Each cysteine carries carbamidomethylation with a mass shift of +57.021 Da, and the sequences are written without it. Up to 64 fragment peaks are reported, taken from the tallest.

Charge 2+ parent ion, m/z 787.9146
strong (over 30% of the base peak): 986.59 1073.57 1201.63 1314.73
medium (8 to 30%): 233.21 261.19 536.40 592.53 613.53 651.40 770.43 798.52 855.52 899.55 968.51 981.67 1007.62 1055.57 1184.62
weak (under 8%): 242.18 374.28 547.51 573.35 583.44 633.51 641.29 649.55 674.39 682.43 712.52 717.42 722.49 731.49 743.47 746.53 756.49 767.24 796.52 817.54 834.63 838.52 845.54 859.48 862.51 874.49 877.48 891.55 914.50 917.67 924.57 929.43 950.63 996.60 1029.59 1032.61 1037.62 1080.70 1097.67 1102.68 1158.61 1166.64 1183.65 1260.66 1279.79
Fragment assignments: y4 (536.40) | y5 +D (651.40) | y6 +F (798.52) | y7 +T (899.55) | y8 +S (986.59) | y9 +S (1073.57) | y10 +Q (1201.63) | y11 +L (1314.73) | y12^2 +F (731.49) | b2 +LF (261.19) | b3 +L (374.28) | b8 (924.57) | y8-H2O (968.51) | y9-H2O (1055.57) | y10-H2O (1183.65) | y10-NH3 (1184.62) | y10-H2O^2 (592.53) | a2 (233.21)
Putative peptide: LFLQSSTFDTFLR
Confidence in the match: 99%
Runners-up: none found
Formula: C74H111N17O21; Theoretical neutral mass: 1573.8140 Da; Precursor neutral mass: 1573.815 Da; Order not fixed by the main ion series: T10-R13

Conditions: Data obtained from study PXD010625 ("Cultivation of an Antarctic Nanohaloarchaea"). The study cultivates the Antarctic nanohaloarchaeon Candidatus Nanohaloarchaeum antarcticus and shows it depends on the haloarchaeal host Halorubrum lacusprofundi. Proteomics of an enrichment co-culture rich in the nanohaloarchaeon assessed its metabolic pathways and the very large SPEARE protein. Protein from one culture was separated by gel electrophoresis into molecular-weight slices, and each slice was analysed. Experimental condition: run type: fraction series; organism: Candidatus Nanohaloarchaeum antarcticus with Halorubrum lacusprofundi (enrichment co-culture); material: cells (whole cell protein extract); extract: SDS-PAGE gel slice, in-gel trypsin digest; fraction: gel slice 52-95 kDa. Protein digestion was performed with trypsin. Spectrometer: Orbitrap Fusion Lumos. Expect fragment mass errors of up to 0.5 m/z.